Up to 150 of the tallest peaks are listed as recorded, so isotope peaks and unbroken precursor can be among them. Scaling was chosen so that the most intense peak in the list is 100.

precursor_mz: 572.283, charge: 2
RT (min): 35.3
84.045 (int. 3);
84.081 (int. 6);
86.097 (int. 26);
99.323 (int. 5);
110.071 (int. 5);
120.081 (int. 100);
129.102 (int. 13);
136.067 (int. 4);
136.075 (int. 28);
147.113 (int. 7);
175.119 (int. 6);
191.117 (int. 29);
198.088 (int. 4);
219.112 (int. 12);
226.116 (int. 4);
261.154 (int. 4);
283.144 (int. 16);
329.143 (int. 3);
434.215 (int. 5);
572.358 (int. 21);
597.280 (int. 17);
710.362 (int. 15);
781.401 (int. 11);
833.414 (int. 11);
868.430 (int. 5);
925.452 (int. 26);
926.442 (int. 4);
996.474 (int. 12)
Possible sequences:
- FAGSAIYMGAR | 99%
Chemical formula: C51H78N14O14S | Monoisotopic mass: 1142.5543 Da | Share of listed intensity explained: 73% | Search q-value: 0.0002 | Protein: 1,3-beta-glucan synthase component FKS1 (FKS1, P38631) | Residues: 1445-1455 | Taxon: Saccharomyces cerevisiae | Order not shown by the fragments: A5-I6, M8-A10
Peak labels: immonium F 120.081, a2 191.117, immonium Y 136.075, y9 925.452, immonium L/I 86.097, y5 597.280, b7 710.362, b2 219.112, y10 996.474, y7 781.401, y1 175.119, y4 434.215, y8 868.430

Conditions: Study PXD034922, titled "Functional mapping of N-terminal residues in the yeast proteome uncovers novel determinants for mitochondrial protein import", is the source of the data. Sample organism: Saccharomyces cerevisiae. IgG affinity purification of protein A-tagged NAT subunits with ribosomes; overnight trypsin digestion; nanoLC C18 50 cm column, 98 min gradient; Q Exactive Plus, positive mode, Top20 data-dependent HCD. The sample: strain: BY4741; material: cells; genotype: ARD1-protein A tagged; treatment: bait Ard1p (NatA); extract: IgG affinity purification of translating ribosomes (sel-TRAP). Digestion was done with trypsin. The fragmentation method was HCD.